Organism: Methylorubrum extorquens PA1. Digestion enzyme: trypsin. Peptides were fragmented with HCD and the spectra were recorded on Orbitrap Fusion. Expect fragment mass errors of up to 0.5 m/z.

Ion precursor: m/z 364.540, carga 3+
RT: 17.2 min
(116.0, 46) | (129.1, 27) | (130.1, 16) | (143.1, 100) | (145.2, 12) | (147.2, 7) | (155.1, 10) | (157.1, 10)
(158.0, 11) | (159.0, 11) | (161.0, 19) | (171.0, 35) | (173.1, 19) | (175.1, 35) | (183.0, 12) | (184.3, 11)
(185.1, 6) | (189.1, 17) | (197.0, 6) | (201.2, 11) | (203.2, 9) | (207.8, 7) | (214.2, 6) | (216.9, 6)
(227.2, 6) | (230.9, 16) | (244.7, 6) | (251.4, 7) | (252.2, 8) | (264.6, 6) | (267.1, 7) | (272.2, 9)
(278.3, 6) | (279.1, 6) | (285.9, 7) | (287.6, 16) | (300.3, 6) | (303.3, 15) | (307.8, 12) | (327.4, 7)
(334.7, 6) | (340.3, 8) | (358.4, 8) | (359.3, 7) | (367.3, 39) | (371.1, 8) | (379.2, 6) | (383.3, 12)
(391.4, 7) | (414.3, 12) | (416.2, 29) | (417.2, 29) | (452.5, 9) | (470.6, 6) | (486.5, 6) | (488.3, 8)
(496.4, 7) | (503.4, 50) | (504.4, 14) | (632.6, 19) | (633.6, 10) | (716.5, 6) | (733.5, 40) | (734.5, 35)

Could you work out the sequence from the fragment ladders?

The precursor m/z of 364.540 at charge 3+ translates to a neutral mass of 1090.598 Da.

The y ladder begins at 19.018 (water plus a proton) and is read from the C-terminus:
y1 175.1: +156.1 = R
y2 303.3: +128.2 = K/Q
y3 416.2: +112.9 = L/I
y4 503.4: +87.2 = S
y5 632.6: +129.2 = E
y6 733.5: +100.9 = T
Step from the final y ion to the whole peptide (MH+): 358.1 = a stretch of undetermined residues

Sequence with mass gaps: [358.1]TESL(K/Q)R. L = Leu or Ile.

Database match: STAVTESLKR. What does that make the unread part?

STAV accounts for the 358.1 gap (calc. 358.185).
Calculated mass 1090.598 Da; observed 1090.598 Da.

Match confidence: confident
Ions assigned:
* 503.4 = y4
* 733.5 = y6
* 367.3 = y6++
* 171.0 = b2-H2O
* 175.1 = y1
* 416.2 = y3
* 632.6 = y5
* 161.0 = a2
* 189.1 = b2
* 230.9 = b5++
* 303.3 = y2
* 504.4 = y4 iso1
* 633.6 = y5 iso1
* 157.1 = y1-H2O
* 452.5 = y8++